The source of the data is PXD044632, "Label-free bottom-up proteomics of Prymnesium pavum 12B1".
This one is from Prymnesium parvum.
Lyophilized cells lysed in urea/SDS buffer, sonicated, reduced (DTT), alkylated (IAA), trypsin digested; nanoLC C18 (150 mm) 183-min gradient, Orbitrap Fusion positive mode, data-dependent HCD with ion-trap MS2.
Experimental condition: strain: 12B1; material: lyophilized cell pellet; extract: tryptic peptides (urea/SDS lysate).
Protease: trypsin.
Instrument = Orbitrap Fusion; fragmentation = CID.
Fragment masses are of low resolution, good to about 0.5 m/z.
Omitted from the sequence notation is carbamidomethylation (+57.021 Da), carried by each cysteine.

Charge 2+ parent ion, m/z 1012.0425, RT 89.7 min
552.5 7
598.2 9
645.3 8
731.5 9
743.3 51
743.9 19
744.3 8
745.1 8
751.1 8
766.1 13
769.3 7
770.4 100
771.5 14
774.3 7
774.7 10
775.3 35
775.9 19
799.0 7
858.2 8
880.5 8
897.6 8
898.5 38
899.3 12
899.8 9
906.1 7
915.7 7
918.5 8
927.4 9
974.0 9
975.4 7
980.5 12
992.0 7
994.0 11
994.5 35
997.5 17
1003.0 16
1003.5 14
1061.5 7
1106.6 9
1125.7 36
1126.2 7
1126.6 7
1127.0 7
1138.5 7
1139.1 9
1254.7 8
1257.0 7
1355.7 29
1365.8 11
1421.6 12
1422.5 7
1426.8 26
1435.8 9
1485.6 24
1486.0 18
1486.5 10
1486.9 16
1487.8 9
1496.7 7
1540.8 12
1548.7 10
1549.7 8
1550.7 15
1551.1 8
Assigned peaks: y6 = 770.4 | y6 M+1 = 771.5 | b9-H2O or y7-H2O = 880.5 | y7 or b9 = 898.5 | y8-NH3 = 980.5 | y8 = 997.5 | parent-H2O++ = 1003.0 | y9 = 1125.7 | y10 = 1254.7 | y11 = 1355.7 | y12 = 1426.8
Peptide candidates: {"AVLAEIATEQVKPTSYFR": "strong"}
Error: -4.0 ppm | Matched intensity: 33% | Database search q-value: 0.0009 | Protein's organism: Prymnesium parvum | Observed mass: 2022.070 Da | Order taken from the database: A1-I6, V11-K12, P13-R18